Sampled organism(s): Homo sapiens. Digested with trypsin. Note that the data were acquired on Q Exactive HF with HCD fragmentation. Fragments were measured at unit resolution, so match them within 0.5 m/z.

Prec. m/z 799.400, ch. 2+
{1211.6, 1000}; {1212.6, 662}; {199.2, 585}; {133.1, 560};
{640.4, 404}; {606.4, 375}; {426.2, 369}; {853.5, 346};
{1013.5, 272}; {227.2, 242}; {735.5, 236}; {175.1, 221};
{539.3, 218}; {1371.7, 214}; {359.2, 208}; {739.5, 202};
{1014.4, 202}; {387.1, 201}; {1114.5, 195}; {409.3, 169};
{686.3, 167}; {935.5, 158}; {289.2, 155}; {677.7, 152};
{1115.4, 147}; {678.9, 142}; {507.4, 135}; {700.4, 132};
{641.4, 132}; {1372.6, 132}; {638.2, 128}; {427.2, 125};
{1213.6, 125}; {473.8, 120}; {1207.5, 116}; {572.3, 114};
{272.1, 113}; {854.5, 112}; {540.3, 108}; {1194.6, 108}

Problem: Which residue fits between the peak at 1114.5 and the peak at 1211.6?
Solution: Peak-to-peak difference 97.1; matches proline (P), residue mass 97.1.

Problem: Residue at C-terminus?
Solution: R, arginine.

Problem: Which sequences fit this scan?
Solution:
  LIC(cam)PTC(cam)NVTIHNR, 99%

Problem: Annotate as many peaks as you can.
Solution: {"1211.6": "y10", "1212.6": "y10 iso1", "199.2": "a2", "640.4": "y5", "606.4": "y10 2+", "426.2": "y3", "853.5": "y7", "1013.5": "y8", "227.2": "b2", "175.1": "y1", "539.3": "y4", "1371.7": "y11", "359.2": "a3", "739.5": "y6", "1014.4": "y8 iso1", "387.1": "b3", "1114.5": "y9", "686.3": "y11 2+", "289.2": "y2", "1115.4": "y9 iso1", "507.4": "y8 2+", "641.4": "y5 iso1", "1372.6": "y11 iso1", "427.2": "y3 iso1", "272.1": "y2-NH3", "854.5": "y7 iso1", "1194.6": "y10-NH3"}

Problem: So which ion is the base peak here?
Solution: The signal at m/z 1211.6 is annotated y10: the last 10 residues (PTCNVTIHNR), charge 1+.

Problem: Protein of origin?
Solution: Rho guanine nucleotide exchange factor 2 (ARHGEF2, Q92974), residues 66 to 78.

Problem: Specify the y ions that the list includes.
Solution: y1, y2, y3, y4, y5, y6, y7, y8, y9, y10 and y11.

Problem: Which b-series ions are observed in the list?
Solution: b2 and b3.